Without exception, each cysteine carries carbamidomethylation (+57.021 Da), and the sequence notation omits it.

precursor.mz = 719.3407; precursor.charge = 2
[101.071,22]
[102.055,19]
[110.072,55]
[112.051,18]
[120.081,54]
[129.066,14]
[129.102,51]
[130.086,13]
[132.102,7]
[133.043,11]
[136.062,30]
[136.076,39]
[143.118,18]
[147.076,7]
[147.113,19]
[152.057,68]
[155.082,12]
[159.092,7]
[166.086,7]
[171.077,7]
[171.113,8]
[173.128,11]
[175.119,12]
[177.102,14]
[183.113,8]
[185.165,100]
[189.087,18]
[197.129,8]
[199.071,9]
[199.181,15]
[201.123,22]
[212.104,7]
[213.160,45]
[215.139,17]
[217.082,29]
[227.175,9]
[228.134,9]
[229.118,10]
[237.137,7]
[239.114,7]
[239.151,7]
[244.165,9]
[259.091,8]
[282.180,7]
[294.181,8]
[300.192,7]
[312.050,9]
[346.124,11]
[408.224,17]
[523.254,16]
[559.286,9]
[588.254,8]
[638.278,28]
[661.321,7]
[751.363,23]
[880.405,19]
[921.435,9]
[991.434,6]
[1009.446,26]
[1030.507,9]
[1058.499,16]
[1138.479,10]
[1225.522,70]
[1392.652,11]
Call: VLSEEEIDDNFK
Assignment confidence: 99%
Lower-ranked matches: none close
Mods: none
Molecular formula: C62H96N14O25
Calculated monoisotopic mass: 1436.6671 Da
Error: -0.2 ppm
Intensity explained: 46%
Bonds covered: 10 of 11
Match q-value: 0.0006
Protein match: Calpain-1 catalytic subunit (Capn1, O35350)
Residues: 536-547
Protein's organism: Mus musculus
Peak labels: 102.055 = imm(E) | 120.081 = imm(F) | 129.102 = y1-H2O | 130.086 = y1-NH3 | 147.113 = y1 | 185.165 = a2 | 213.160 = b2 | 282.180 = b3-H2O | 294.181 = y2 | 300.192 = b3 | 346.124 = int. SEE | 408.224 = y3 | 523.254 = y4 | 638.278 = y5 | 751.363 = y6 | 880.405 = y7 | 991.434 = y8-H2O | 1009.446 = y8 | 1138.479 = y9 | 1225.522 = y10

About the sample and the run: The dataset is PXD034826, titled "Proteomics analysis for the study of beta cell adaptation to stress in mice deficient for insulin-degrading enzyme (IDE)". Sample organism: Mus musculus. Conditions of this sample: strain: NOD; material: pancreatic islets. Peptides were produced with trypsin as the protease. Spectra were acquired on timsTOF. Where isotope peaks gave a fragment's charge, it was converted to its singly charged m/z.